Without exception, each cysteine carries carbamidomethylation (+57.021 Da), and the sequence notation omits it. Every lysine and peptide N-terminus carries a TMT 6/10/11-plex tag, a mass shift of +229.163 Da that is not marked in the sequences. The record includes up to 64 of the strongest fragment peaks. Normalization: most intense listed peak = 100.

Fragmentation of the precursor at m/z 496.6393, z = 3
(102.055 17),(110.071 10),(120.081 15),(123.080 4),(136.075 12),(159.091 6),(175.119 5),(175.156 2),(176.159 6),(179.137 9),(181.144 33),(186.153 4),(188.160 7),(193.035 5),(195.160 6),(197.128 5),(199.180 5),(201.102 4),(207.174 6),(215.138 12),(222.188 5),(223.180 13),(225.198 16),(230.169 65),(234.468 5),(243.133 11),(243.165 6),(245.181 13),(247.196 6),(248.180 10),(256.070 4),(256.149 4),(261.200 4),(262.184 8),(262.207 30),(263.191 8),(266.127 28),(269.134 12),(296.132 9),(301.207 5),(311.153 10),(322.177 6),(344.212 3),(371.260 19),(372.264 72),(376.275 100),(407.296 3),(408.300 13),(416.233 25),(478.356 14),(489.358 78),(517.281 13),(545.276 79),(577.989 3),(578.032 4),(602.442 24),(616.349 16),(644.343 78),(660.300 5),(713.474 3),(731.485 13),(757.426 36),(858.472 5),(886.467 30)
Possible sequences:
  ADEVLEILK (firm)
Mass error: -3.5 ppm; Explained intensity: 57%; Cleavages seen: 8 of 8; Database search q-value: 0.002; From protein: U5 small nuclear ribonucleoprotein 200 kDa helicase (Snrnp200, Q6P4T2); Position in protein: 286-294; Measured neutral mass: 1486.896 Da
Peak identities:
(102.055 17) immonium E,(110.071 10) n/a,(120.081 15) n/a,(123.080 4) n/a,(136.075 12) n/a,(159.091 6) n/a,(175.119 5) n/a,(175.156 2) n/a,(176.159 6) n/a,(179.137 9) n/a,(181.144 33) n/a,(186.153 4) n/a,(188.160 7) n/a,(193.035 5) n/a,(195.160 6) n/a,(197.128 5) n/a,(199.180 5) n/a,(201.102 4) n/a,(207.174 6) n/a,(215.138 12) internal-LE-CO,(222.188 5) n/a,(223.180 13) n/a,(225.198 16) n/a,(230.169 65) intact tag,(234.468 5) n/a,(243.133 11) internal-LE,(243.165 6) n/a,(245.181 13) y2++,(247.196 6) n/a,(248.180 10) n/a,(256.070 4) n/a,(256.149 4) n/a,(261.200 4) n/a,(262.184 8) n/a,(262.207 30) n/a,(263.191 8) n/a,(266.127 28) n/a,(269.134 12) n/a,(296.132 9) n/a,(301.207 5) b1,(311.153 10) n/a,(322.177 6) n/a,(344.212 3) n/a,(371.260 19) n/a,(372.264 72) n/a,(376.275 100) y1,(407.296 3) n/a,(408.300 13) n/a,(416.233 25) b2,(478.356 14) n/a,(489.358 78) y2,(517.281 13) a3,(545.276 79) b3,(577.989 3) n/a,(578.032 4) n/a,(602.442 24) y3,(616.349 16) a4,(644.343 78) b4,(660.300 5) n/a,(713.474 3) y4-H2O,(731.485 13) y4,(757.426 36) b5,(858.472 5) a6,(886.467 30) b6

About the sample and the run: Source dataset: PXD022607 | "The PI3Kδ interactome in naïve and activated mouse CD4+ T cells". The sample was taken from Mus musculus. Experimental condition: material: CD4+ T cell blasts; extract: streptavidin affinity purification; mixed: p110δ-AviTag vs control pull-down, unstimulated vs TCR-stimulated. The proteins had been digested by trypsin. Fragment spectra were generated by HCD and measured on Q Exactive Plus.